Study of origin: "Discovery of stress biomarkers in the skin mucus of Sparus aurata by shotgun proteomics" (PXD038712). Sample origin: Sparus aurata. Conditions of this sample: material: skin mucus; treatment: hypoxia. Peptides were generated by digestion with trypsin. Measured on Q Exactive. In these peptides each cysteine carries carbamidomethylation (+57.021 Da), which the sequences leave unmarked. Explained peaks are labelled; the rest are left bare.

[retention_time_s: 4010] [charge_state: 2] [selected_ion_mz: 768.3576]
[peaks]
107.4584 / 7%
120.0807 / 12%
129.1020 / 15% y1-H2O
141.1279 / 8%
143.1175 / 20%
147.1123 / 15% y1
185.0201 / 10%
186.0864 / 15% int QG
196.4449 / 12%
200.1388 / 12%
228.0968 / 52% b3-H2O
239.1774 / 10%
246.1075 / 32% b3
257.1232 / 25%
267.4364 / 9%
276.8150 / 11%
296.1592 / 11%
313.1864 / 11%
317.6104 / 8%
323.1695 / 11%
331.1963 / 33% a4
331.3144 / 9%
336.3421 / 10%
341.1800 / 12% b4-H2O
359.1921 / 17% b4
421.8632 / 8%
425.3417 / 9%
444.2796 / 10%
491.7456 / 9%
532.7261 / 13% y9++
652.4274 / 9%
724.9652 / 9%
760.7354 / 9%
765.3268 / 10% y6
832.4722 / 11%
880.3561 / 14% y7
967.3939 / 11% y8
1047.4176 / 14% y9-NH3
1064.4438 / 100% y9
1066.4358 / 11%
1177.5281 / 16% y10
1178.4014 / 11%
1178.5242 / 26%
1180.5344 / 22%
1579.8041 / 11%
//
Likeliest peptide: STGILPSDCSQGWK
How sure: probable, 90%
PTMs: only the fixed ones; Elemental formula: C65H102N18O23S; Calculated monoisotopic mass: 1534.7086 Da; Error: -5.2 ppm; Matched intensity: 51%; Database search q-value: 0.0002; Organism: Sparus aurata